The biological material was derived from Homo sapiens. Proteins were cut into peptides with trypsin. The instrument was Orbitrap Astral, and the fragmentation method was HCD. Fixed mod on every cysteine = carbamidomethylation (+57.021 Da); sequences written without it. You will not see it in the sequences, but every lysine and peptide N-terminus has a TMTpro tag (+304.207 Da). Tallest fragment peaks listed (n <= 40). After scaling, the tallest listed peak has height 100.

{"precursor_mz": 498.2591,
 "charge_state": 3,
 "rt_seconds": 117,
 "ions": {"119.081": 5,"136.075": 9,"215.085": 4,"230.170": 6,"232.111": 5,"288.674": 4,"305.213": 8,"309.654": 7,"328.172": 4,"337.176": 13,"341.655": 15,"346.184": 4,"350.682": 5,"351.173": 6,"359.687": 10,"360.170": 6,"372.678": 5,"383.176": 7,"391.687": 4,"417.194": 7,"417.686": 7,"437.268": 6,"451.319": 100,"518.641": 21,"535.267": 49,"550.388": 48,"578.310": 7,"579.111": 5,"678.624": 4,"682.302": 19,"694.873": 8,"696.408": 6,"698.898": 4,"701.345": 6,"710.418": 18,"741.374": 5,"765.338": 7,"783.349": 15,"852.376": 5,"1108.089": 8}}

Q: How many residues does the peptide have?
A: 7 residues in total.

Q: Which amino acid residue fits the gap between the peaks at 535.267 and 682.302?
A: They sit 147.035 apart, and that matches methionine (M) with oxidation (residue mass 147.035).

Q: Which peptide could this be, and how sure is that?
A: {"DDM(ox)TCVK": "99%"}

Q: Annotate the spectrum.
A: 451.319 [y(1)+]; 550.388 [y(2)+]; 710.418 [y(3)+]; 535.267 [b(2)+]; 682.302 [b(3)+]; 783.349 [b(4)+]; 765.338 [b(4)-H2O+]; 305.213 [tag ion]

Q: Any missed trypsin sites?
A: Zero missed sites.

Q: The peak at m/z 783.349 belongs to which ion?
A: m/z 783.349 corresponds to b(4)+, i.e. the first 4 residues (DDMT), charge 1+.

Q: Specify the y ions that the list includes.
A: y1, y2 and y3.